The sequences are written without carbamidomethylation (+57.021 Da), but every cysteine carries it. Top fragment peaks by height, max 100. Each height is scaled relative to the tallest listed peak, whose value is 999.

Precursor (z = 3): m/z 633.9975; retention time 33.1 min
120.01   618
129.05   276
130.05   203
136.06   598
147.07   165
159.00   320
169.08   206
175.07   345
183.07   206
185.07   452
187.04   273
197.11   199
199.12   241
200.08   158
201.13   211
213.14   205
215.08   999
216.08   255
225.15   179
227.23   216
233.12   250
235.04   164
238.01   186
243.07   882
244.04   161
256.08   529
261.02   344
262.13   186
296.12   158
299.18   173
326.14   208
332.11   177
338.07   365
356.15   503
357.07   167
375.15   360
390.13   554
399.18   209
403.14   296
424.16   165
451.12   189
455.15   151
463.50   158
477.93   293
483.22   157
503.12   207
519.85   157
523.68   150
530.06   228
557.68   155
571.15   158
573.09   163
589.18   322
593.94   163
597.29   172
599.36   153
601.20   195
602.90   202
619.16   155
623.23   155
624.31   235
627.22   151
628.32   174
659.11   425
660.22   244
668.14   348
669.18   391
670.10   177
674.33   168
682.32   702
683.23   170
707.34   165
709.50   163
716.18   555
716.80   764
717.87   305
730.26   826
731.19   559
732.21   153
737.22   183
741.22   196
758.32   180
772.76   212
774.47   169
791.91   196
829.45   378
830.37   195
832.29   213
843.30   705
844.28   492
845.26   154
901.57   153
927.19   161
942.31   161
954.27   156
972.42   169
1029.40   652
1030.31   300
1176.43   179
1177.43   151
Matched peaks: y1 +R at 175.07, y2 +S at 262.13, y3 +H at 399.18, y4 +M at 530.06, y5 +E at 659.11, y6 +A at 730.26, y7 +I at 843.30, y8 +W at 1029.40, y9 +F at 1176.43, y9++ at 589.18, y10++ +A at 624.31, y11++ +S at 668.14, y12++ +P at 716.80, y13++ +L at 772.76, y14++ +L at 829.45, b2 +EL at 243.07, b3 +L at 356.15, a2 at 215.08, imm(F) at 120.01, imm(W) at 159.00, b3 isotope at 357.07, y7 isotope at 844.28, y8 isotope at 1030.31, y9 isotope at 1177.43
Match: ELLLPSAFWIAEMHSR - confident
Modified residues: none; Molecular formula: C88H134N22O23S; Calculated monoisotopic mass: 1898.9713 Da; Mass error: -0.3 ppm; Bonds covered: 14 of 15; Protein: GH16847p (Tbc1d8-9, Q9VP46); Protein positions: 7-22; Organism: Drosophila melanogaster; Measured neutral mass: 1898.971 Da; Residues the ladder does not order: E1-L2

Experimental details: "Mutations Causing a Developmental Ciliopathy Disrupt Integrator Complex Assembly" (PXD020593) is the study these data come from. Species in the dataset: Drosophila melanogaster and Homo sapiens. Experimental condition: strain: S2. Proteins were digested with trypsin. Acquisition instrument: Orbitrap Fusion. Fragments were measured at unit resolution, so match them within 0.5 m/z.